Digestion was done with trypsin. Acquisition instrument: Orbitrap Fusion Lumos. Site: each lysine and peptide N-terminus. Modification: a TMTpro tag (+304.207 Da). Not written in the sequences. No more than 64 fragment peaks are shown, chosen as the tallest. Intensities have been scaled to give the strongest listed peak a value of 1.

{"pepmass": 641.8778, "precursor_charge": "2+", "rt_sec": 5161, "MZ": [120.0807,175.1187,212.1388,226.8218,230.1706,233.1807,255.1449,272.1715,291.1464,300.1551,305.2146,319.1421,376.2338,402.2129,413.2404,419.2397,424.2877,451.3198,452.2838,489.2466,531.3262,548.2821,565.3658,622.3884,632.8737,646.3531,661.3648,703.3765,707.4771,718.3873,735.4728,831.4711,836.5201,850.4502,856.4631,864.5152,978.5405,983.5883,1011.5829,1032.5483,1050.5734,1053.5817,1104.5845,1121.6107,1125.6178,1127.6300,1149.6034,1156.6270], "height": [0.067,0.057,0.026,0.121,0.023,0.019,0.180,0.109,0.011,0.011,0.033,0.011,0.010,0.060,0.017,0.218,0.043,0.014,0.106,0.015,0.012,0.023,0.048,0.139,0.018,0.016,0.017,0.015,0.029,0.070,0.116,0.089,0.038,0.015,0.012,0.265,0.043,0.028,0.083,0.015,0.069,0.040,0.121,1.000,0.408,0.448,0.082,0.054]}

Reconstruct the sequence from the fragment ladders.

A neutral mass of 1281.741 Da follows from the precursor at m/z 641.8778 with charge 2+.

The y series is read from the C-terminus and starts from water plus a proton (19.018):
y1 175.1187: +156.1009 = R
y2 272.1715: +97.0528 = P
y3 419.2397: +147.0682 = F
y4 548.2821: +129.0424 = E
y5 661.3648: +113.0827 = L/I
y6 718.3873: +57.0225 = G
y7 831.4711: +113.0838 = L/I
From the last y ion up to MH+: 451.28 = F with the terminal +304.21

b series read N-terminus first; origin at a proton (1.007):
b1 452.2838: +451.2765 = F with the terminal +304.21
b2 565.3658: +113.0820 = L/I
b3 622.3884: +57.0226 = G
b4 735.4728: +113.0844 = L/I
b5 864.5152: +129.0424 = E
b6 1011.5829: +147.0677 = F
What remains between the final b ion and the whole peptide (MH+, less water)? 253.15 = a gap that fits P + R (order open)

Match = FLGLEFPR, mass (calc.) = 1281.741 Da. The mass differences alone cannot distinguish L from I.

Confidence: 0.99
Interpreted peaks:
864.5152 b(5)
419.2397 y(3)
255.1449 y(2)-NH3
622.3884 b(3)
735.4728 b(4)
272.1715 y(2)
452.2838 b(1)
831.4711 y(7)
1011.5829 b(6)
718.3873 y(6)
120.0807 imm. F
402.2129 y(3)-NH3
175.1187 y(1)
565.3658 b(2)
424.2877 a(1)
836.5201 a(5)
305.2146 intact tag
707.4771 a(4)
983.5883 a(6)
548.2821 y(4)
632.8737 precursor-H2O^2
661.3648 y(5)
413.2404 internal-LGLE
300.1551 internal-GLE